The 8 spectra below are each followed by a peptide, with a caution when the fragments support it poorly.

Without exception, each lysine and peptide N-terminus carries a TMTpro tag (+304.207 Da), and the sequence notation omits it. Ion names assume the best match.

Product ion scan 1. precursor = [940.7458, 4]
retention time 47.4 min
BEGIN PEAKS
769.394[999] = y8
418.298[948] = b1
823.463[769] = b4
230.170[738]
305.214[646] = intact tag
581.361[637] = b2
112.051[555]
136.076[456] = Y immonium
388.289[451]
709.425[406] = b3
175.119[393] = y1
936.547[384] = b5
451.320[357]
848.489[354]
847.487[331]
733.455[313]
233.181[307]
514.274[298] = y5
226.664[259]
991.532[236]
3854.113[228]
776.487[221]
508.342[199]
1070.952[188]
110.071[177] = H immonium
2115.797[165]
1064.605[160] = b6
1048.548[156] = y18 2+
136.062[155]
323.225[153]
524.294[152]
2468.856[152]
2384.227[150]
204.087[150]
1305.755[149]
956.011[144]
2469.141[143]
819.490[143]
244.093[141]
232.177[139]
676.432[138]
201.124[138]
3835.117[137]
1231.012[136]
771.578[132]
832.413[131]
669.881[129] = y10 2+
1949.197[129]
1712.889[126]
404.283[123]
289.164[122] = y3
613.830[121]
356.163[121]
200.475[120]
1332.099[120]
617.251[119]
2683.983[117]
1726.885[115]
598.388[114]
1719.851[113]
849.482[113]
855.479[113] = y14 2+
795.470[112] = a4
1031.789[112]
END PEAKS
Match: IYQNIQDGSLDLN[+0.9840]AAESGVQHKPSAPQGGR (speculative) or IYQNIQDGSLDLNAAESGVQ[+0.9840]HKPSAPQGGR (speculative) or IYQNIQDGSLDLNAAESGVQHKPSAPQGGR via the M+1 peak (speculative)
Measured neutral mass: 3758.954 Da

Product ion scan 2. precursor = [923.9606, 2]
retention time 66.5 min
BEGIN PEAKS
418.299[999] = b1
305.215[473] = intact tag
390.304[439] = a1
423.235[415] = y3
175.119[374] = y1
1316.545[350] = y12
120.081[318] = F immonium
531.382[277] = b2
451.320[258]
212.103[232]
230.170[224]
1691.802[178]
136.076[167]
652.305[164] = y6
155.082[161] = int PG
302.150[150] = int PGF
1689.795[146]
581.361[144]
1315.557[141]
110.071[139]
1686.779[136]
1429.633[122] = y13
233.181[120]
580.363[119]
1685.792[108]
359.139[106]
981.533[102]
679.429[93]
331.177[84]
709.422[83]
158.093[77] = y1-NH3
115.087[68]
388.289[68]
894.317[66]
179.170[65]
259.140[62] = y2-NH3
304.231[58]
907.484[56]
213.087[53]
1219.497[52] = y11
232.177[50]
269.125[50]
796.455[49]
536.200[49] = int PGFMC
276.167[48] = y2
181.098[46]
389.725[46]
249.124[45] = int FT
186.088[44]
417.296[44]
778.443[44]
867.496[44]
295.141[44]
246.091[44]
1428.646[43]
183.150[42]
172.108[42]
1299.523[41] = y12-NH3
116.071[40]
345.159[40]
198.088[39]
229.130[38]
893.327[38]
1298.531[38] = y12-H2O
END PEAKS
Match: IIPGFMCQ[+0.9840]GGDFTR (good)
Intensity explained: 55%; Cleavages seen: 7 of 13; Measured neutral mass: 1845.907 Da

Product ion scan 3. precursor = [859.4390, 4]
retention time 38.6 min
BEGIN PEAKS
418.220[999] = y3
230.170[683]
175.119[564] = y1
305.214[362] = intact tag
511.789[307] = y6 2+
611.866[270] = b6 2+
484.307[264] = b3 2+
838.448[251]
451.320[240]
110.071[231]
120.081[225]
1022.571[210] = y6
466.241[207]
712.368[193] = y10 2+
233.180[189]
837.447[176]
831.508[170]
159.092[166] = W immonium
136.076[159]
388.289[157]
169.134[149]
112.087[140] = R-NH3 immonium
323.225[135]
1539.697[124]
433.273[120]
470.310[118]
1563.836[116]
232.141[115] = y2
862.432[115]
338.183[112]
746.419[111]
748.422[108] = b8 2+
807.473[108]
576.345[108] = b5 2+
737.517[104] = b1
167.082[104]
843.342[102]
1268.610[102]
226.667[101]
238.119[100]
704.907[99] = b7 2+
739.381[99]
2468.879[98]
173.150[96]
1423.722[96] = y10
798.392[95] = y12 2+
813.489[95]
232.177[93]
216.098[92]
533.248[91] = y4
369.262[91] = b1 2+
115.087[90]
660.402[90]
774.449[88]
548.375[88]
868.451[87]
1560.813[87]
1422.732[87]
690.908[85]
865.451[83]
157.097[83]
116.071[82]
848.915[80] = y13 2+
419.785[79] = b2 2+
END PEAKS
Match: KTEPSAWSQDTGDANTN[+0.9840]GKDWGR (firm)
Intensity explained: 43%; Cleavages seen: 15 of 22; Protein: Protein LYRIC (MTDH, Q86UE4); Position in protein: 316-338; Organism: Homo sapiens; Measured neutral mass: 3433.727 Da

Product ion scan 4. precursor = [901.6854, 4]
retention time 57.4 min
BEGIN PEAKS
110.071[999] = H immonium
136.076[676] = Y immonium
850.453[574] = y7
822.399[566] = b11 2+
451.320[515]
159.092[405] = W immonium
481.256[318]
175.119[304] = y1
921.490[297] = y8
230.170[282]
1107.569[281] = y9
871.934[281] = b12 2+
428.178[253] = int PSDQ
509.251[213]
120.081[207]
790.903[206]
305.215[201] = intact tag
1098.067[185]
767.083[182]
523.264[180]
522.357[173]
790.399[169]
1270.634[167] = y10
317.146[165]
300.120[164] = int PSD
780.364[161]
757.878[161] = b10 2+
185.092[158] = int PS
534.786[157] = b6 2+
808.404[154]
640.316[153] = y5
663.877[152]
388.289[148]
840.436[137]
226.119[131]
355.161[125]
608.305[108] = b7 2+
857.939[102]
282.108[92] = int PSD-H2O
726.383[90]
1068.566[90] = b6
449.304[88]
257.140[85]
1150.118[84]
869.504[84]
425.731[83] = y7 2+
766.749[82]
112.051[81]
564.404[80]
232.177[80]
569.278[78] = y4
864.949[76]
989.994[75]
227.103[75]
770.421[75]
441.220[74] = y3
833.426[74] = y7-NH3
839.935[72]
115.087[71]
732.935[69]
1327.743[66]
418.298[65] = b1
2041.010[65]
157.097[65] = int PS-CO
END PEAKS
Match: LRSYEDM[+15.9949]IGEEVPSDQYYWAPLAQHER via the M+1 peak (firm)
Intensity explained: 55%; Cleavages seen: 14 of 26; Protein: Catenin delta-1 (CTNND1, O60716); Position in protein: 318-344; Organism: Homo sapiens; Measured neutral mass: 3602.712 Da (M+1 peak)

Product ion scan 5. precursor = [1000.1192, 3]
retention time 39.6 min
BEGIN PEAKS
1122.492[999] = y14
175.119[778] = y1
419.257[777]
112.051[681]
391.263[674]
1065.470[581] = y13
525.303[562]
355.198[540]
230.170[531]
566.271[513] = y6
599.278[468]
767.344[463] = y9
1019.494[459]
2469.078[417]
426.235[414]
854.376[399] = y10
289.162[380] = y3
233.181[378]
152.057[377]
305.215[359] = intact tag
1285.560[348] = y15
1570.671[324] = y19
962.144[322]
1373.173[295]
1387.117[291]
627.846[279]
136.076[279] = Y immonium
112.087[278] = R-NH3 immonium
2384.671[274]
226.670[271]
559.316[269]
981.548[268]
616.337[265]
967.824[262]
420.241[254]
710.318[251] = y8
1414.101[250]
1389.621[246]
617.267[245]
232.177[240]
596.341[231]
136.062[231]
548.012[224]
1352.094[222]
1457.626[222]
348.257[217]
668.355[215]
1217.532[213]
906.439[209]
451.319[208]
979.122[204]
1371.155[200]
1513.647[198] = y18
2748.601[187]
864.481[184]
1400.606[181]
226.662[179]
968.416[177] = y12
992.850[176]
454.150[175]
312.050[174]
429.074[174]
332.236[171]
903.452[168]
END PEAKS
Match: FGGSRNMGGPYGGGNYGPGGSGGSGGYGGR (good)
Intensity explained: 30%; Cleavages seen: 12 of 29; Protein: Heterogeneous nuclear ribonucleoproteins A2/B1 (HNRNPA2B1, P22626); Position in protein: 321-350; Organism: Homo sapiens; Measured neutral mass: 2997.336 Da

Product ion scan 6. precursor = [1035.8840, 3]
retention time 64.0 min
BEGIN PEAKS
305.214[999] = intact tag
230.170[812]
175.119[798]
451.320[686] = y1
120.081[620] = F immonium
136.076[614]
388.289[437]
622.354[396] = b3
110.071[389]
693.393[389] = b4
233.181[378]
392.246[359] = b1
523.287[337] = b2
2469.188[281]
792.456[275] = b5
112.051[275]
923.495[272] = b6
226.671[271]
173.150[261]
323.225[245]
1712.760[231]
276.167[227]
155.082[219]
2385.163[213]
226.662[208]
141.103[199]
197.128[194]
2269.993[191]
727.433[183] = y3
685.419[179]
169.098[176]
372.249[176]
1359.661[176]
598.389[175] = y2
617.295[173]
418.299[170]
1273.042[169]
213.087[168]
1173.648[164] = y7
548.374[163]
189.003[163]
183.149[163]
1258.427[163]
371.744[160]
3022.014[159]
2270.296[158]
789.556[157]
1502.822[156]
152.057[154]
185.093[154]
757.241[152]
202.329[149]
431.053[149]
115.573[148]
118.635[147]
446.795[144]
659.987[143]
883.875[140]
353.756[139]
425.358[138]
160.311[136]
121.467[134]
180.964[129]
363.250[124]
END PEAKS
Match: SMVAVMDSDTTGKLGFEEFK via the M+1 peak (firm)
Intensity explained: 30%; Cleavages seen: 10 of 19; Protein: Calpain small subunit 1 (CAPNS1, P04632); Position in protein: 146-165; Organism: Homo sapiens; Measured neutral mass: 3104.630 Da (M+1 peak)

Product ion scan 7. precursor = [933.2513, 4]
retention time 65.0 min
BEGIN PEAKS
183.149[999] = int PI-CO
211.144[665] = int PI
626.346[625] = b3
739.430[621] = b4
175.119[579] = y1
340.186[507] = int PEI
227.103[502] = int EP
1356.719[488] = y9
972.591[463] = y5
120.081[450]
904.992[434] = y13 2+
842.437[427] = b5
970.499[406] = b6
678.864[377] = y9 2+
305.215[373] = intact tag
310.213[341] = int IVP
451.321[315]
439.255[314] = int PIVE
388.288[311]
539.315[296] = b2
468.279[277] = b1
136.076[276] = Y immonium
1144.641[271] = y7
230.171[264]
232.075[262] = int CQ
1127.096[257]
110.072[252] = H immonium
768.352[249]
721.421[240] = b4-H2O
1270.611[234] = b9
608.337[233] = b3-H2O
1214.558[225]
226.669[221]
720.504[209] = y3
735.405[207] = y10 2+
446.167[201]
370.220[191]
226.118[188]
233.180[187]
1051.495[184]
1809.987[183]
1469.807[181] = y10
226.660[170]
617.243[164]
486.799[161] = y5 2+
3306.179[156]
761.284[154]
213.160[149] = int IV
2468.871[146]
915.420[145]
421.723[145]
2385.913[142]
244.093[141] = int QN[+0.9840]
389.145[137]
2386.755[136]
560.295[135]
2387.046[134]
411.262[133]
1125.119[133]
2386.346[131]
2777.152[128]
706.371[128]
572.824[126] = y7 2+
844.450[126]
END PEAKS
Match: YASICQQN[+0.9840]GIVPIVEPEILPDGDHDLKR via the M+1 peak (good)
Intensity explained: 66%; Cleavages seen: 14 of 27; Measured neutral mass: 3728.976 Da (M+1 peak)

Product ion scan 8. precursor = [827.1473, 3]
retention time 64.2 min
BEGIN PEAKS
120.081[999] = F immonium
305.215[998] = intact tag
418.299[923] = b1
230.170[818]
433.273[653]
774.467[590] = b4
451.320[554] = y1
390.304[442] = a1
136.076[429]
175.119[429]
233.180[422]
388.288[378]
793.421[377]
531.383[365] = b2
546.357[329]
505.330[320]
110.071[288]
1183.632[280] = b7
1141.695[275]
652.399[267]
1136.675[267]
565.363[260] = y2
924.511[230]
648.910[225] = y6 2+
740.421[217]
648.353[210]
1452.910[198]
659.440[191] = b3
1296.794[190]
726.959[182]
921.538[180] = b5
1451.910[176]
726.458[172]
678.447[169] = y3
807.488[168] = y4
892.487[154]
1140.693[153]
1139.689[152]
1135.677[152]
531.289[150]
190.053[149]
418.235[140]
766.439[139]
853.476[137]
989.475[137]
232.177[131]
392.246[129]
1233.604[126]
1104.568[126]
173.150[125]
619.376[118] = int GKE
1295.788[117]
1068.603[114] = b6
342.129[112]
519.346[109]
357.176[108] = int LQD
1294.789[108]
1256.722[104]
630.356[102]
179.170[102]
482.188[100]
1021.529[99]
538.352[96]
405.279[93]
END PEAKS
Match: LLQDFFN[+0.9840]GKELNK (firm)
Intensity explained: 40%; Cleavages seen: 11 of 12; Measured neutral mass: 2478.420 Da

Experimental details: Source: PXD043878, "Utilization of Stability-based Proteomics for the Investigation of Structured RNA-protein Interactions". The sample was sourced from Homo sapiens. Experimental condition: strain: LNCaP; material: nuclear lysate. Proteins were digested with trypsin. Fragmentation was carried out by HCD, with Orbitrap Exploris 480 as the instrument.